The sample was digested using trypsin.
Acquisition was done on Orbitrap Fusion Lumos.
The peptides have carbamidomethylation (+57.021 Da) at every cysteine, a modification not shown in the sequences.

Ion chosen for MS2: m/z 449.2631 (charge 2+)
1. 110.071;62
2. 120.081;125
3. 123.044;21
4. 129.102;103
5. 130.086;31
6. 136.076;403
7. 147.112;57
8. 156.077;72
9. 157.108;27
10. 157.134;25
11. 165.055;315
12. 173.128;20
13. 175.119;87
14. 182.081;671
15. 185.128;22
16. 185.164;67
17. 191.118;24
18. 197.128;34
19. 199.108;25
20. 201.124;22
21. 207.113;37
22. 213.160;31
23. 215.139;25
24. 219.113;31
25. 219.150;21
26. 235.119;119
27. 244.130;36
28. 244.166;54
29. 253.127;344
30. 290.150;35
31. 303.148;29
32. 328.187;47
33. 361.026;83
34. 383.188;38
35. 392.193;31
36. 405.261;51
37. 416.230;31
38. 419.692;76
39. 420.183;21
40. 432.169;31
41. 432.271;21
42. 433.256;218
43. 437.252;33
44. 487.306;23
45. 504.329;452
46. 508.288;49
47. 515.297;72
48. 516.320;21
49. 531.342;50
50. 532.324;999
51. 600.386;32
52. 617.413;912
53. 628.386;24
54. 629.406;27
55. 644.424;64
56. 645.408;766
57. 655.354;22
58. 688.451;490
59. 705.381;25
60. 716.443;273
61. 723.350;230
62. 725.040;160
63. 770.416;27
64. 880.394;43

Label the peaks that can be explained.
182.081 -> y1 +Y, 433.256 -> b3 +RYI, 532.324 -> b4 +V, 645.408 -> b5 +I, 716.443 -> b6 +A, 303.148 -> b2-NH3, 416.230 -> b3-NH3, 515.297 -> b4-NH3, 628.386 -> b5-NH3, 405.261 -> a3, 504.329 -> a4, 617.413 -> a5, 688.451 -> a6, 157.134 -> int. IA-CO, 185.128 -> int. IA, 185.164 -> int. IV-CO, 213.160 -> int. IV, 136.076 -> imm Y

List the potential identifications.
RYIVIAY
Certainty: 0.90

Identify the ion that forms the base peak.
Ion: b4. m/z: 532.324. Corresponds to the first 4 residues (RYIV), charge 1+.